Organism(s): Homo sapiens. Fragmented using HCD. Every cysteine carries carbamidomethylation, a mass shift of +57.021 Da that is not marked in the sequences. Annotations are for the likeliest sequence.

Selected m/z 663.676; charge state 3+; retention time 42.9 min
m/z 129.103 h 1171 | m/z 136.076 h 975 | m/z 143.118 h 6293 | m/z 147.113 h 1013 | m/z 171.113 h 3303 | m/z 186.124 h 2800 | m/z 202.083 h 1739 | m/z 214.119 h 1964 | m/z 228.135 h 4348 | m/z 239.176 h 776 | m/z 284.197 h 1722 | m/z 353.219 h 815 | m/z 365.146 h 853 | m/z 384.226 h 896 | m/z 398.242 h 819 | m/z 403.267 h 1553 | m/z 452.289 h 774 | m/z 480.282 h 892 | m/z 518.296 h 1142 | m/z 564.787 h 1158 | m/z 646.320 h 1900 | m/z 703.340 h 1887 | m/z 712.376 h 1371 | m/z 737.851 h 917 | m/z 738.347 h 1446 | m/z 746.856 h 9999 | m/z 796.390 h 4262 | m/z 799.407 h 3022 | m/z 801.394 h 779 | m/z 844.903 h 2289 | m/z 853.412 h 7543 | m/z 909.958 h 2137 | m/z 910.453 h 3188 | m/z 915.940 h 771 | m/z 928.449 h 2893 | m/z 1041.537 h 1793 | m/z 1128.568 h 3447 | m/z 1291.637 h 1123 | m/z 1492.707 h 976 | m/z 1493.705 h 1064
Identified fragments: y13^2 746.856, y15^2 853.412, a2 143.118, int. IN 228.135, y14^2 796.390, y10 1128.568, b2 171.113, y16^2 iso1 910.453, y7 799.407, y8 928.449, int. NV-CO 186.124, y15-NH3^2 844.903, y16^2 909.958, int. NV 214.119, y11^2 646.320, y12^2 703.340, y9 1041.537, int. SN 202.083, b3 284.197, y3 403.267, y13-NH3^2 738.347, y6 712.376, y1-H2O 129.103, y10^2 564.787, y4 518.296, y11 1291.637, y13 iso1 1493.705, y1 147.113, y13 1492.707, immonium Y 136.076, y13-H2O^2 737.851, b5-NH3 480.282, int. SNY 365.146, b4 398.242
Candidate: GLINVSNYSLESGHDQKK
Est. probability: 99%
Modified residues: none | Elemental formula: C85H137N25O30 | Calculated mass: 1987.9963 Da | Explained intensity: 95% | Bond coverage: 14 of 17 | Source protein: Connector enhancer of kinase suppressor of ras 1 (CNKSR1, Q969H4) | Protein positions: 449-466 | Measured neutral mass: 1988.006 Da | Order not fixed by the main ion series: G1-L2, G13-H14, Q16-K17